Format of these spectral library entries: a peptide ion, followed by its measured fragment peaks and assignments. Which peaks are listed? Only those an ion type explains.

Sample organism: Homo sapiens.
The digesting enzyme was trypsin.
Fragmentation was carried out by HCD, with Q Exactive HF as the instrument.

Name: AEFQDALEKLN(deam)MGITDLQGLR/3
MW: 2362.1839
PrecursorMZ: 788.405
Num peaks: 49
173.092 37 a2
175.119 25 y1
185.129 4 internal-AL
187.072 7 internal-DA
187.145 13 internal-IT-CO
201.087 53 b2
201.124 12 internal-LN(deam)-CO
215.139 8 internal-IT
229.119 4 internal-LN(deam)
240.135 21 internal-EK-H2O
243.134 9 internal-LE
244.093 11 internal-QD
258.145 9 internal-EK
276.135 34 internal-FQ
300.155 10 internal-DAL
304.098 3 internal-N(deam)MG
315.131 7 internal-QDA
345.226 12 y3
348.156 10 b3
391.159 17 internal-FQD
429.199 12 internal-DALE
473.284 17 y4
573.233 8 b5-H2O
586.368 62 y5
591.239 3 b5
701.396 36 y6
730.403 20 y13^2+
785.407 12 y7-NH3
794.921 10 y14^2+
802.442 100 y7
851.460 10 y15^2+
886.987 10 y16^2+
915.520 12 y8
944.506 17 y17^2+
945.977 3 b17^2+
946.481 4 b17^2+ M+1
955.522 3 y9-NH3
972.551 82 y9
999.530 4 y18-H2O^2+
1000.021 12 y18-NH3^2+
1008.517 8 y18^2+
1082.043 5 y19^2+
1086.558 4 y10-NH3
1103.594 56 y10
1145.579 4 b10
1218.616 78 y11
1260.620 3 b11
1331.698 39 y12
1459.783 9 y13
P(correct): 99%

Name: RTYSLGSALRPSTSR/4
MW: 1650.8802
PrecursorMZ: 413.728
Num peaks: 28
136.076 26 imm. Y
157.108 4 y1-H2O
158.093 7 y1-NH3
173.129 9 internal-SL-CO
175.119 29 y1
201.123 4 internal-SL
241.130 2 b2-NH3
258.154 4 b2
270.192 2 internal-LR
393.227 4 a3
408.738 21 y7^2+
421.219 14 b3
444.257 32 y8^2+
480.256 17 a4
487.772 27 y9^2+
490.241 33 b4-H2O
507.278 25 y10-H2O^2+
508.252 62 b4
516.283 100 y10^2+
529.279 3 y5-H2O
547.285 35 y5
563.821 4 y11-H2O^2+
593.342 11 a5
604.306 4 b5-NH3
621.336 7 b5
678.359 4 b6
686.357 8 y6-NH3
799.437 3 y7-NH3
P(correct): 99%

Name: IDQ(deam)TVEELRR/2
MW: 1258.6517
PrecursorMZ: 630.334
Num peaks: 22
102.055 14 imm. E
112.087 14 imm. R-NH3
158.092 4 y1-NH3
175.119 96 y1
201.123 30 a2
229.117 30 b2
358.166 5 b3
401.232 4 y6^2+
441.201 10 b4-H2O
444.303 5 y3
451.760 22 y7^2+
459.205 5 b4
507.272 11 y8-H2O^2+
516.280 100 y8^2+
556.313 4 y4-NH3
573.794 17 y9^2+
621.330 25 p-H2O^2+
685.369 18 y5-NH3
784.435 5 y6-NH3
885.474 9 y7-NH3
1014.526 9 y8-NH3
1085.540 5 b9
P(correct): 99%

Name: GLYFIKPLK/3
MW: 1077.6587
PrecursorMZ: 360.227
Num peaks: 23
84.081 11 imm. K-NH3
86.096 100 imm. L/I
120.081 32 imm. F
129.102 21 y1-H2O
130.087 7 y1-NH3
136.076 62 imm. Y
143.118 57 a2
147.113 12 y1
171.113 6 b2
183.149 5 internal-PL-CO
211.144 5 internal-PL
242.186 2 y2-H2O
260.197 3 y2
283.144 22 internal-YF-CO
311.139 8 internal-YF
339.241 6 y3-H2O
357.250 31 y3
373.255 4 y6^2+
454.785 5 y7^2+
467.334 2 y4-H2O
485.345 9 y4
598.429 11 y5
745.500 8 y6
P(correct): 99%